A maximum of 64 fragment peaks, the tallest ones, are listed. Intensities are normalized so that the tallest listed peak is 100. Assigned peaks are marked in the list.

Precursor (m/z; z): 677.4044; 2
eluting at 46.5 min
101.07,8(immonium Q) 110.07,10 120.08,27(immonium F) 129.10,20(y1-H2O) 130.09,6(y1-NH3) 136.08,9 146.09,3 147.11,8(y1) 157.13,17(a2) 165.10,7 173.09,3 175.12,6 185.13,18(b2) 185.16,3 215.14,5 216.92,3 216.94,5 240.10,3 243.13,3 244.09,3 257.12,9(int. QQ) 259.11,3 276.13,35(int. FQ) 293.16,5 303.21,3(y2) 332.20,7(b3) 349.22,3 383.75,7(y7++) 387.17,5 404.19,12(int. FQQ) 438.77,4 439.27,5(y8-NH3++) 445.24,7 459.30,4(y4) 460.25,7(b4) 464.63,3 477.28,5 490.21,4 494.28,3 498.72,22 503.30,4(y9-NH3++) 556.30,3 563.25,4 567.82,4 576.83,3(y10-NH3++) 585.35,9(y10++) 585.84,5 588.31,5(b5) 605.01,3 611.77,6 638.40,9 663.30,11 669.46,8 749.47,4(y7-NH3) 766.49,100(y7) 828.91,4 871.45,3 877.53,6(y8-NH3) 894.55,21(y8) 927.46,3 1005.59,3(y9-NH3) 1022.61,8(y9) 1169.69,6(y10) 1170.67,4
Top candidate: AIFQQPPLGVRK (very high, 99%)
Molecular formula: C63H104N18O15 | Mass error: +1.0 ppm | Share of listed intensity explained: 65% | Order not fixed by the main ion series: A1-I2, P6-L8, G9-V10

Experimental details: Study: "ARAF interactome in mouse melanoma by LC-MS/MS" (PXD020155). Organism of origin: Mus musculus. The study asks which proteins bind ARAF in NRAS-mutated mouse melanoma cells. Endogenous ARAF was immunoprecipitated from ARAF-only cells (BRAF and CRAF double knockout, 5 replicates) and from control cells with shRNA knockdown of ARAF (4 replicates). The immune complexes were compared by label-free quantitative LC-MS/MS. Conditions of this sample: strain: NRAS-mutated mouse melanoma cells; material: cultured melanoma cells; medium: HAM F-12 with 10% fetal bovine serum; extract: anti-ARAF immunoprecipitation, on-bead tryptic digest. Cleaved with trypsin. Spectra were acquired by HCD fragmentation; the instrument was Q Exactive HF-X.